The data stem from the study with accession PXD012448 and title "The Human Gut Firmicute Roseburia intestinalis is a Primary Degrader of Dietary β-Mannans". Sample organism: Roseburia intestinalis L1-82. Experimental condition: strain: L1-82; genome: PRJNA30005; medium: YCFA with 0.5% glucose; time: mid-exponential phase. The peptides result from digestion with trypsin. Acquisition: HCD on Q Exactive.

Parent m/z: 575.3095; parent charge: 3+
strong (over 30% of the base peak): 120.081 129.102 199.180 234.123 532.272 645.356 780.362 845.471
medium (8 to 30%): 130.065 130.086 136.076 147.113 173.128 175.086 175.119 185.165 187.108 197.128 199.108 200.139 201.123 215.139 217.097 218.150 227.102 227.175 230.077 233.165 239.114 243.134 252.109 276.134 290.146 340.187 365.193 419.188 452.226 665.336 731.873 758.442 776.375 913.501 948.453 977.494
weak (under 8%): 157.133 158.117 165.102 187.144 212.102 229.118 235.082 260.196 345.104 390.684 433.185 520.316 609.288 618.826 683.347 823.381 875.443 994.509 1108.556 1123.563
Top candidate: NHLSVNDVSILLEDR
Probability: 90%
PTMs: none
Molecular formula: C73H122N22O26
Precursor error: +9.6 ppm
Explained intensity: 29%
Bonds covered: 12 of 14
Protein's organism: Roseburia intestinalis
Labelled peaks:
- y1, 175.119
- b2-NH3, 235.082
- b2, 252.109
- y2, 290.146
- b3, 365.193
- b7 2+, 390.684
- y3, 419.188
- b4, 452.226
- y4, 532.272
- y5, 645.356
- b6, 665.336
- y6, 758.442
- b7, 780.362
- y7, 845.471
- b9-H2O, 948.453